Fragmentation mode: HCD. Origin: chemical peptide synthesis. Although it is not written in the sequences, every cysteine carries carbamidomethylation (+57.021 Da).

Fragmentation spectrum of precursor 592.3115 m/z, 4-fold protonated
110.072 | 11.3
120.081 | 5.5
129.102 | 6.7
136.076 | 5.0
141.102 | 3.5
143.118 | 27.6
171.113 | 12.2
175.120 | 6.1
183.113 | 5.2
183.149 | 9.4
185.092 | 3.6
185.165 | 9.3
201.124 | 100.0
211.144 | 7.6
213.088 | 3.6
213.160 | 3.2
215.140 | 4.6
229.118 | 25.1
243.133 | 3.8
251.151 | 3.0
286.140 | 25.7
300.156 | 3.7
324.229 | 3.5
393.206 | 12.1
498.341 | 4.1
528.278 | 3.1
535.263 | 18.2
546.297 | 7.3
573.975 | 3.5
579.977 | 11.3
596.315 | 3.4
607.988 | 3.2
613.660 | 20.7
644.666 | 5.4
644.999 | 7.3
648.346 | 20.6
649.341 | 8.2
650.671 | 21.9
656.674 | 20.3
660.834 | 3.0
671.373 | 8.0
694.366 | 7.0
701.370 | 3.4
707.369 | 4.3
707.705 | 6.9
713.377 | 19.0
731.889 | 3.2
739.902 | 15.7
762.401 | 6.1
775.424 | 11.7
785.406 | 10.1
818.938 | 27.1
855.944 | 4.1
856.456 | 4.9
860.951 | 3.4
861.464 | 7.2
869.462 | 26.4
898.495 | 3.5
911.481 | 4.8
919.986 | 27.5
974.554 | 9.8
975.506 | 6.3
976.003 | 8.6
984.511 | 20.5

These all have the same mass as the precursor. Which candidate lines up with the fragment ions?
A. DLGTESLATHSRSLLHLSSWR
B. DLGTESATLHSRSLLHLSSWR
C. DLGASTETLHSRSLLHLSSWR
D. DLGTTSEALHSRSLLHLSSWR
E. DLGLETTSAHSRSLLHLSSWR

DLGLETTSAHSRSLLHLSSWR, option E. The matched b and y ions number 12 for A, 12 for B, 14 for C, 12 for D and 21 for E.

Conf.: 0.99
Peak labels: 110.072 [imm(H)], 143.118 [internal LG-CO], 171.113 [internal LG], 175.120 [y1], 201.124 [a2], 215.140 [internal LE-CO], 229.118 [b2], 243.133 [internal LE], 251.151 [internal LH], 286.140 [b3], 300.156 [internal GLE], 393.206 [y6^2], 535.263 [y4], 546.297 [y14^3], 579.977 [y15^3], 613.660 [y16^3], 648.346 [y5], 656.674 [y17^3], 671.373 [y11^2], 694.366 [y18^3], 713.377 [y19^3], 739.902 [y12^2], 775.424 [y13^2], 785.406 [y6], 818.938 [y14^2], 860.951 [y15-NH3^2], 869.462 [y15^2], 898.495 [y7], 911.481 [y16-NH3^2], 919.986 [y16^2], 975.506 [y17-H2O^2], 976.003 [y17-NH3^2], 984.511 [y17^2]